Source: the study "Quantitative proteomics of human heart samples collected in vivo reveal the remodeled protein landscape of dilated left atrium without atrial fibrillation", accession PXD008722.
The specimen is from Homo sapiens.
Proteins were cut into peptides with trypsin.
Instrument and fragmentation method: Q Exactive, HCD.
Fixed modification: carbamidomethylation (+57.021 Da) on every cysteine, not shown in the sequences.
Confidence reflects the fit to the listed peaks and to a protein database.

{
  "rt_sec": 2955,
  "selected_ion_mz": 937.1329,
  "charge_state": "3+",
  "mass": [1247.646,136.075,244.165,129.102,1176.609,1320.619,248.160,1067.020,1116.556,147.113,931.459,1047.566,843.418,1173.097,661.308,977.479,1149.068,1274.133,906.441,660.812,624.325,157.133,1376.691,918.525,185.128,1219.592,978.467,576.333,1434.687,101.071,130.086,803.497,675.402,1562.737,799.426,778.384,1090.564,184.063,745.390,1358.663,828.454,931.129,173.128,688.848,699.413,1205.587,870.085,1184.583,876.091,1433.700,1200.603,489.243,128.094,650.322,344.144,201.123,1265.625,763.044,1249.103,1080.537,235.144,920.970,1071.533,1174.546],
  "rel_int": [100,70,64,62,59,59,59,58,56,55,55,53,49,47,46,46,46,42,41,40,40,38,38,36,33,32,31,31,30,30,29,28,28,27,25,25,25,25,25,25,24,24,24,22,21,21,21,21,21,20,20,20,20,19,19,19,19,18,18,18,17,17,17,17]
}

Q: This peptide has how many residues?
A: Residue count: 25.

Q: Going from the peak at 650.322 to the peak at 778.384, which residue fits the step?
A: The gap is 128.062, which matches glutamine (Q), residue mass 128.059.

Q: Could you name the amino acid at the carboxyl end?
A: Lysine, symbol K.

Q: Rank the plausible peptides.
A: ALQEAHQQALDDLQ[+0.9840]AEEDKVNTLTK (confidence 99%)

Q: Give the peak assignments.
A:
101.071,immonium Q
129.102,y1-H2O
130.086,y1-NH3
147.113,y1
157.133,a2
185.128,b2
248.160,y2
344.144,internal LDD
489.243,b9^2+
576.333,y5
624.325,y11^2+
650.322,b6
660.812,b12^2+
661.308,b12^2+ iso1
675.402,y6
688.848,y12^2+
745.390,y13^2+
778.384,b7
803.497,y7
906.441,b8
918.525,y8
931.129,precursor-H2O^3+
931.459,precursor-NH3^3+
977.479,b9
1047.566,y9
1071.533,y19-H2O^2+
1080.537,y19^2+
1090.564,b10
1149.068,y20^2+
1174.546,b21^2+
1176.609,y10
1184.583,y21^2+
1205.587,b11
1247.646,y11
1249.103,y22^2+
1320.619,b12
1376.691,y12
1433.700,b13
1562.737,b14

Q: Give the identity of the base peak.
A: The ion y11 accounts for m/z 1247.646: the last 11 residues (AEEDKVNTLTK), charge 1+.

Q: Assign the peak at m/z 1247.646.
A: m/z 1247.646 is labelled y11, which refers to the last 11 residues (AEEDKVNTLTK), charge 1+.